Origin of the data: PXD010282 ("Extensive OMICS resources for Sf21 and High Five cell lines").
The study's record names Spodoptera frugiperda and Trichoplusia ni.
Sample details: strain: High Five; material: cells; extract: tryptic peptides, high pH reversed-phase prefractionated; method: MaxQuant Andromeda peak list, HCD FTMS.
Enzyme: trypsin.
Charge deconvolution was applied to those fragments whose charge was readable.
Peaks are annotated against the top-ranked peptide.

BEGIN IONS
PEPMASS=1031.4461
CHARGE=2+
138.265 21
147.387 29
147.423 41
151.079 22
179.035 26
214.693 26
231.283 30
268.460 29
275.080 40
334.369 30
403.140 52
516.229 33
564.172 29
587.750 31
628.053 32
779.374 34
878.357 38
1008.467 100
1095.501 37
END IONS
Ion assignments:
1008.467: y9
1095.501: y10
275.080: b2
403.140: b3
516.229: b4
Proposed peptide: NC[Carbamidomethyl]QLSSNYSPETSQTM[Oxidation]AK [0.90]
Molecular formula: C82H132N24O34S2 | Mass error: -0.1 ppm | Matched intensity: 39% | Bond coverage: 5 of 17 | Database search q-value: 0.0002 | Precursor neutral mass: 2060.878 Da